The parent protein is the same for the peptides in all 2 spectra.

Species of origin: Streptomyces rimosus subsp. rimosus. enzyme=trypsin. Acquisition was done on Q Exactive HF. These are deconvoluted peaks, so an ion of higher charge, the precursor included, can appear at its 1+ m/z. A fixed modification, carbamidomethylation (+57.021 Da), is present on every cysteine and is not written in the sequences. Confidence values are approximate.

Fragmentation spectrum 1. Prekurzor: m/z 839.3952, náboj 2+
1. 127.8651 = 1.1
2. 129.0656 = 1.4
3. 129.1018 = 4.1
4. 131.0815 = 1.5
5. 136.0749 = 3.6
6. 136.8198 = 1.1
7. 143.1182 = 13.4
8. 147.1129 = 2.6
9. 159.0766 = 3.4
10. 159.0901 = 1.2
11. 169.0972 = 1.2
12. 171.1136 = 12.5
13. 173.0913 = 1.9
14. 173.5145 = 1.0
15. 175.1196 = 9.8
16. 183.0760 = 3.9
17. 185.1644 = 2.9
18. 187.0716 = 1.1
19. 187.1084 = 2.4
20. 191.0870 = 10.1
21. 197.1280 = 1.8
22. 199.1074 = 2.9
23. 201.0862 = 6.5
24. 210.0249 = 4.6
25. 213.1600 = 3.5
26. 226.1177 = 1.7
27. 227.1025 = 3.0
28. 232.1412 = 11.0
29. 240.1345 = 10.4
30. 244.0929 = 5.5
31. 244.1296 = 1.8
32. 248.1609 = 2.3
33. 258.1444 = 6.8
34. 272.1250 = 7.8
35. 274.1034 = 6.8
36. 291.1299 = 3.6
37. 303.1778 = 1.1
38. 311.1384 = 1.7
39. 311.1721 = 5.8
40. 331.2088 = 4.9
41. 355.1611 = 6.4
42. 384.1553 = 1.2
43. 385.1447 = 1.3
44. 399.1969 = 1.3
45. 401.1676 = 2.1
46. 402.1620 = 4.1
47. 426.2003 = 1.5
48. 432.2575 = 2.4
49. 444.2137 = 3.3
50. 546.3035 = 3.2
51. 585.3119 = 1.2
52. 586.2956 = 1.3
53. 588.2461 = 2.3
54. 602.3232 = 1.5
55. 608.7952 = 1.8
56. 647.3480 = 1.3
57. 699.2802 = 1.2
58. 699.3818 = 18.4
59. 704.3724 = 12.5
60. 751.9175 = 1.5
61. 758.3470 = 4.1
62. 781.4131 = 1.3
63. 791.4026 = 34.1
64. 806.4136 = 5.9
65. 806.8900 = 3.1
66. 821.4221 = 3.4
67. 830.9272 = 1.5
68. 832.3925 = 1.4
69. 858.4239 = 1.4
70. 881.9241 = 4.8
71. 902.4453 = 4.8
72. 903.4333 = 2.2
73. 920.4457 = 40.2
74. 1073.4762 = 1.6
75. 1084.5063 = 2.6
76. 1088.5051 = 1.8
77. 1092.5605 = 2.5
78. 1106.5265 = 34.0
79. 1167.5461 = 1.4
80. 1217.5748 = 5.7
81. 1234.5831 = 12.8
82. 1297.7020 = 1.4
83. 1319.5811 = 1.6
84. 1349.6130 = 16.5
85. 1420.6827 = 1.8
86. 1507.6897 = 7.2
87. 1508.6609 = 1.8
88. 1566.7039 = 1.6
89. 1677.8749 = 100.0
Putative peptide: AVSADQWESGTNTVGR
Certainty: very high, 99%
Fragment assignments: 920.45 = y(9) | 791.40 = y(8) | 1106.53 = y(10) | 1349.61 = y(12) | 143.12 = a(2) | 1234.58 = y(11) | 171.11 = b(2) | 704.37 = y(7) | 232.14 = y(2) | 240.13 = b(3)-18 | 175.12 = y(1) | 1507.69 = y(14) | 274.10 = SAD internal | 258.14 = b(3) | 311.17 = b(4)-18 | 244.09 = DQ internal | 331.21 = y(3) | 902.45 = y(9)-18 | 402.16 = SADQ internal | 758.35 = b(7) | 159.08 = SA internal | 444.21 = b(5) | 546.30 = y(5) | 187.11 = VS internal | 432.26 = y(4) | 1088.51 = y(10)-18 | 608.80 = y(11)-18^2 | 426.20 = b(5)-18 | 131.08 = SA-28 internal | 647.35 = y(6) | 169.10 = VS-18 internal | 159.09 = imm(W) | 187.07 = AD internal

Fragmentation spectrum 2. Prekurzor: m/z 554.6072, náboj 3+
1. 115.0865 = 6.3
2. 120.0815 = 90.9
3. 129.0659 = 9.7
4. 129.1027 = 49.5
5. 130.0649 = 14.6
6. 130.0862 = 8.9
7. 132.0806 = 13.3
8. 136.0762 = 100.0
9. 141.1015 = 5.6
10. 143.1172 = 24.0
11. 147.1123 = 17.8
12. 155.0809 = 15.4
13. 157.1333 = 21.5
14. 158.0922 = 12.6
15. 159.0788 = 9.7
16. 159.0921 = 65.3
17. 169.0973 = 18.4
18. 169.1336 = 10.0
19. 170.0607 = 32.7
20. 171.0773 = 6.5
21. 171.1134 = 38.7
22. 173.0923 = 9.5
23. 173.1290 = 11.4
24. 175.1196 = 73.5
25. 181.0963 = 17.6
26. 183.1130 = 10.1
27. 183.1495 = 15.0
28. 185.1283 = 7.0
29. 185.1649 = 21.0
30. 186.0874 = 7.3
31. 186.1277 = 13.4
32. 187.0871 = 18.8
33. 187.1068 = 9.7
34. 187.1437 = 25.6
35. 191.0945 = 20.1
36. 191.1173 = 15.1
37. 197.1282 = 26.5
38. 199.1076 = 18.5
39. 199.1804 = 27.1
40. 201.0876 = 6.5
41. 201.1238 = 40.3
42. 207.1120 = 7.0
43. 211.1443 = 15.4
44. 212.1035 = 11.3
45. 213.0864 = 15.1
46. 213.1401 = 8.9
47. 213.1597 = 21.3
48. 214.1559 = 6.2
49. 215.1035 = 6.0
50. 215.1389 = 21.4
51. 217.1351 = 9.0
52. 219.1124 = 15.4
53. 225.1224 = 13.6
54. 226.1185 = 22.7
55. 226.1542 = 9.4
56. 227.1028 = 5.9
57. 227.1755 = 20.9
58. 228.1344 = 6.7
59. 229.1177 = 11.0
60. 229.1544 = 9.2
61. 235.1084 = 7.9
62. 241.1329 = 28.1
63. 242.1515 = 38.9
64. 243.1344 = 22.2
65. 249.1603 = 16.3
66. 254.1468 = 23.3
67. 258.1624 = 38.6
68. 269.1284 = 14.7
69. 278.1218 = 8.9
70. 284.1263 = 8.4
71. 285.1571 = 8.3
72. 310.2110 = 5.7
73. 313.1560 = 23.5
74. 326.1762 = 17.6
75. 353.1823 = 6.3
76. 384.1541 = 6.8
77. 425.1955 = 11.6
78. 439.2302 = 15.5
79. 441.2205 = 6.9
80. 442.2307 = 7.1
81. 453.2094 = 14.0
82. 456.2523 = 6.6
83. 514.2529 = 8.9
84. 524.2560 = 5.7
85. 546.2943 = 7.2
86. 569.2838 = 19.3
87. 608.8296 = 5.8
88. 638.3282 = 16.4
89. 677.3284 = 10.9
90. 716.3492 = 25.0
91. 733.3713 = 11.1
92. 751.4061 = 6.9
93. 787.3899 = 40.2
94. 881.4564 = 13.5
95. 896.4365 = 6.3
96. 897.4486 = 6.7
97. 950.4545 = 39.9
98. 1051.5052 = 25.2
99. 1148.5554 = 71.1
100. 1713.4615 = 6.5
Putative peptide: WVDLPTYAFQHER
Certainty: very high, 99%
Fragment assignments: 136.08 = imm(Y) | 120.08 = imm(F) | 175.12 = y(1) | 1148.56 = y(9) | 159.09 = imm(W) | 787.39 = y(6) | 950.45 = y(7) | 258.16 = a(2) | 1051.51 = y(8) | 716.35 = y(5) | 569.28 = y(4) | 158.09 = y(1)-17 | 441.22 = y(3)

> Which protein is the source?
Erythronolide synthase, modules 1 and 2 (eryA3, A0ABY3YTD1).